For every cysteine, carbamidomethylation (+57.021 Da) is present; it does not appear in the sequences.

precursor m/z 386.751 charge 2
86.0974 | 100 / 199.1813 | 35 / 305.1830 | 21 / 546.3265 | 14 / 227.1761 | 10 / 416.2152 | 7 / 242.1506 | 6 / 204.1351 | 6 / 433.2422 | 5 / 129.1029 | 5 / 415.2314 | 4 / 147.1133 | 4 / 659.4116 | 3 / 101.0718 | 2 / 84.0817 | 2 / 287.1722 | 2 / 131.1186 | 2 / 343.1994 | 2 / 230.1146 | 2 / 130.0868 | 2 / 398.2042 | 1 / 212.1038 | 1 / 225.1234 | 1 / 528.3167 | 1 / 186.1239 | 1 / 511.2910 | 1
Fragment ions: 147.11: y1, 204.14: y2, 305.18: y3, 433.24: y4, 546.33: y5, 659.41: y6, 227.18: b2, 129.10: y1-H2O, 130.09: y1-NH3, 186.12: y2-H2O, 287.17: y3-H2O, 415.23: y4-H2O, 416.22: y4-NH3, 528.32: y5-H2O, 199.18: a2, 212.10: int QT-H2O, 230.11: int QT, 242.15: int IQ, 343.20: int IQT, 84.08: immonium K-NH3, 86.10: immonium L/I, 101.07: immonium Q
Matches:
* LLIQTGK (0.99)
Modifications: none
Elemental formula: C35H65N9O10
Theoretical neutral mass: 771.4854 Da
Share of listed intensity explained: 98%
Backbone bonds with an ion: 6 of 6
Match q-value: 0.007
Protein's organism: Kuenenia stuttgartiensis
Observed mass: 771.487 Da
Residues whose order the peaks leave open: none

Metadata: Species listed for the study: Candidatus Kuenenia stuttgartensis and Candidatus Brocadia sapporoensis. Conditions of this sample: material: enrichment culture biomass. Digestion was done with trypsin. Peptides were fragmented with HCD and the spectra were recorded on Q Exactive.